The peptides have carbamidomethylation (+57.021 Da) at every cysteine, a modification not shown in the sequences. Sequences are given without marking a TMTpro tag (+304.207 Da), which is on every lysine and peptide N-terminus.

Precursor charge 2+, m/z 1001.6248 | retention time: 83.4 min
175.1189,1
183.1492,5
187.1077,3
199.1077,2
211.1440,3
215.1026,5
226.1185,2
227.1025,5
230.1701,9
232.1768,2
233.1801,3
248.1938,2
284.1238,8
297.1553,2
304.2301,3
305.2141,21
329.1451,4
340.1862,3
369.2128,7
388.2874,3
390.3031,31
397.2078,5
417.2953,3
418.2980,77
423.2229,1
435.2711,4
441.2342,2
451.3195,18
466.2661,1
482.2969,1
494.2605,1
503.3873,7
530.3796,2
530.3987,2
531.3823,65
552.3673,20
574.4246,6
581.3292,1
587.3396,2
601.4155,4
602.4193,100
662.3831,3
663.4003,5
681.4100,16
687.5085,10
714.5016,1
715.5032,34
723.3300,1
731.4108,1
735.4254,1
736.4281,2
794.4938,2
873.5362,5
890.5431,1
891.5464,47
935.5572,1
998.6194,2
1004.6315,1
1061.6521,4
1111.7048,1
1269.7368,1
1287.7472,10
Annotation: 183.1492 internal IP-CO, 199.1077 internal PE-CO, 211.1440 internal IP, 227.1025 internal PE, 284.1238 internal PEG, 305.2141 cleaved tag, 340.1862 internal IPE, 390.3031 a1, 397.2078 internal IPEG, 418.2980 b1, 441.2342 internal PIET, 451.3195 y1, 494.2605 internal PEGIP, 503.3873 a2, 531.3823 b2, 552.3673 y2, 574.4246 a3, 587.3396 y8-NH3^2+, 602.4193 b3, 663.4003 y3-H2O, 681.4100 y3, 687.5085 a4, 715.5032 b4, 794.4938 y4, 873.5362 y5-H2O, 891.5464 y5, 998.6194 b7, 1004.6315 y6, 1061.6521 y7, 1111.7048 b8, 1269.7368 y9-H2O, 1287.7472 y9
Proposed peptide: LIAIPEGIPIETK
Estimated probability: 0.99
Modified residues: only the fixed ones | Chemical formula: C81[13C]14H162N16[15N]4O25 | Theoretical neutral mass: 2001.2371 Da | Precursor error: -1.0 ppm | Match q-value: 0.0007 | Protein: Leucine rich repeat and Ig domain containing 2 (Lingo2, M0R752) | Position in protein: 48-60 | Organism: Rattus norvegicus

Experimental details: Origin (species): Rattus norvegicus. Sample details: material: whole brain. The digest was prepared with trypsin. Fragmentation was carried out by HCD, with Orbitrap Fusion as the instrument.